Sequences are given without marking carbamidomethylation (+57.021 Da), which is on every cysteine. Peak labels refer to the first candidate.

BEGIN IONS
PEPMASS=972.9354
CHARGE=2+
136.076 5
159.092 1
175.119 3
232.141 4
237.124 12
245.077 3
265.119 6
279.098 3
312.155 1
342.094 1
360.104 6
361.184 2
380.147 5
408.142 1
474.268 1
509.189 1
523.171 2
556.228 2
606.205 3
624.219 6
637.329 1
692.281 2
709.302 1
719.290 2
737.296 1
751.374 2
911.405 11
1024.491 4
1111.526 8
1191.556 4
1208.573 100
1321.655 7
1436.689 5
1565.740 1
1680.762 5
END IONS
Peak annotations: 136.076: imm(Y) | 175.119: y1 | 232.141: y2 | 237.124: a2 | 245.077: int. DE | 265.119: b2 | 279.098: int. YD | 342.094: int. DED-H2O | 360.104: int. DED | 361.184: y3 | 380.147: b3 | 408.142: int. YDE | 474.268: y4 | 509.189: b4 | 523.171: int. YDED | 606.205: b5-H2O | 624.219: b5 | 637.329: y5 | 709.302: a6 | 719.290: b6-H2O | 737.296: b6 | 751.374: y6 | 911.405: y7 | 1024.491: y8 | 1111.526: y9 | 1191.556: y10-NH3 | 1208.573: y10 | 1321.655: y11 | 1436.689: y12 | 1565.740: y13 | 1680.762: y14
Peptide: TYDEDLPSICNYLEGR
P(correct): 99%
Other possibilities: -
Calculated monoisotopic mass: 1943.8571 Da
Intensity explained: 97%
Bonds covered: 14 of 15
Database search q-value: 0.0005
Precursor neutral mass: 1943.856 Da

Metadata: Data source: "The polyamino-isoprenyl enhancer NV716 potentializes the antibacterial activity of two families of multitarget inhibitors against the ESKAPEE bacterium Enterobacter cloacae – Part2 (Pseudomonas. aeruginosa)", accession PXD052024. The material is from Pseudomonas aeruginosa BWHPSA046. Proteins were cut into peptides with trypsin. Measured on Q Exactive Plus. Charge deconvolution was applied to those fragments whose charge was readable.